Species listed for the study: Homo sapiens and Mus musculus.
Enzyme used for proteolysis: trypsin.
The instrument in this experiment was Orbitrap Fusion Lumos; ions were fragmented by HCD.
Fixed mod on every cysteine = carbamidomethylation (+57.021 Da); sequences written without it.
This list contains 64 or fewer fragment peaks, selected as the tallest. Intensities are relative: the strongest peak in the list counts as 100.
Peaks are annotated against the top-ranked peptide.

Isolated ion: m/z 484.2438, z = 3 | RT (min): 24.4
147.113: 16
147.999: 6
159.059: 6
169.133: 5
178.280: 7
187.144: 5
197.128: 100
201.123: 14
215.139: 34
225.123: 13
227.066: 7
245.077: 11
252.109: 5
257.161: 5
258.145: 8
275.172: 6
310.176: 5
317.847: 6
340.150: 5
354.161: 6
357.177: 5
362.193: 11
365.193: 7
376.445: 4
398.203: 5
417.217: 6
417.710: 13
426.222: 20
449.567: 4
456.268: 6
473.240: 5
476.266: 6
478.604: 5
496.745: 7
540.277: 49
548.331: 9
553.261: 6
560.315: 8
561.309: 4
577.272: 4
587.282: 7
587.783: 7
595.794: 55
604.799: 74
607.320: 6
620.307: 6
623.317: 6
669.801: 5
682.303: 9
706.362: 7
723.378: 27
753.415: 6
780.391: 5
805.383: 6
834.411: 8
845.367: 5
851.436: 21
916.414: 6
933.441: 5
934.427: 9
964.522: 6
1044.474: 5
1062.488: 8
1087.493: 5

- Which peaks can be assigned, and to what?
    147.113 y1
  275.172 y2
  560.315 y4
  723.378 y5
  362.193 y5²⁺
  851.436 y6
  426.222 y6²⁺
  964.522 y7
  540.277 y8²⁺
  604.799 y9²⁺
  257.161 y2-H2O
  258.145 y2-NH3
  834.411 y6-NH3
  417.217 y6-H2O²⁺
  417.710 y6-NH3²⁺
  595.794 y9-H2O²⁺
  225.123 b2-H2O
  215.139 a2
  227.066 internal ED-H2O
  245.077 internal ED
  357.177 internal DLQ
  577.272 internal QYRE

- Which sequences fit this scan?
    EIEDLQYREQK - near certain

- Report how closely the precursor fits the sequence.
  m/z (calc) = 484.2439; error = -0.3 ppm.

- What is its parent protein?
  RPA-related protein RADX (RADX, Q6NSI4, Homo sapiens), residues 538 to 548.